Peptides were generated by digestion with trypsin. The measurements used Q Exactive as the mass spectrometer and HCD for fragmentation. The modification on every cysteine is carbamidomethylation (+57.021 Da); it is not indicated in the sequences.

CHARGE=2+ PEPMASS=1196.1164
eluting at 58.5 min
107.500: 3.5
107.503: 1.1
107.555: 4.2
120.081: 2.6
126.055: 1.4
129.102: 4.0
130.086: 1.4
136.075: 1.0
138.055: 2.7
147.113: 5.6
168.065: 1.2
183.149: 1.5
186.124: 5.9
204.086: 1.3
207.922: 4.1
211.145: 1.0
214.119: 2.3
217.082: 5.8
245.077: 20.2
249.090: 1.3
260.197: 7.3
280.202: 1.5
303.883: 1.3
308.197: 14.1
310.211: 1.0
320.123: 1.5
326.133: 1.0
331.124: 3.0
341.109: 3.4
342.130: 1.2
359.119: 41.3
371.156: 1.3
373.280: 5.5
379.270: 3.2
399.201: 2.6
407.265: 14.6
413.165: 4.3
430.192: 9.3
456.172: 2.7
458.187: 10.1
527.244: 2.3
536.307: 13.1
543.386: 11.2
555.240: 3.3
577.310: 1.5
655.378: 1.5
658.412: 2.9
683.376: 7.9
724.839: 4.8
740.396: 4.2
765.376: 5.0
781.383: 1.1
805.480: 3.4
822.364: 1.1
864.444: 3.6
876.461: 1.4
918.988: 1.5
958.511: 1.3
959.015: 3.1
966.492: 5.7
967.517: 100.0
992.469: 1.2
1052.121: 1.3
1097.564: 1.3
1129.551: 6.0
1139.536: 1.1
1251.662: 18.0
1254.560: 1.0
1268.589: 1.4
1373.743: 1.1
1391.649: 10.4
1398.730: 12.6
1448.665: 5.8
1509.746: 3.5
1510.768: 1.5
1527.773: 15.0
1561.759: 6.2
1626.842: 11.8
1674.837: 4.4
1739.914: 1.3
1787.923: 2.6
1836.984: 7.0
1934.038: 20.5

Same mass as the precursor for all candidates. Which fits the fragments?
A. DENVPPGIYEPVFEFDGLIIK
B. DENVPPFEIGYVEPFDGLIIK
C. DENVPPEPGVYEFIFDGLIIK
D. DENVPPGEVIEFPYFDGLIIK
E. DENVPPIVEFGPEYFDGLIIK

E: DENVPPIVEFGPEYFDGLIIK.

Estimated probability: 0.90
Peak assignments: 120.081 immonium F | 129.102 y_1-H2O | 130.086 y_1-NH3 | 136.075 immonium Y | 147.113 y_1 | 183.149 PI-CO internal | 186.124 NV-CO internal | 211.145 PI internal | 214.119 NV internal | 217.082 a_2 | 245.077 b_2 | 260.197 y_2 | 308.197 PPI internal | 310.211 PIV internal | 320.123 FDG internal | 331.124 a_3 | 341.109 b_3-H2O | 359.119 b_3 | 373.280 y_3 | 407.265 VPPI internal | 430.192 a_4 | 458.187 b_4 | 527.244 a_5 | 536.307 PPIVE internal | 543.386 y_5 | 555.240 b_5 | 658.412 y_6 | 683.376 PPIVEF internal | 765.376 b_7 | 805.480 y_7 | 864.444 b_8 | 918.988 y_16++ | 958.511 y_17-H2O++ | 967.517 y_17++ | 1251.662 y_11 | 1398.730 y_12 | 1527.773 y_13 | 1626.842 y_14 | 1739.914 y_15 | 1836.984 y_16 | 1934.038 y_17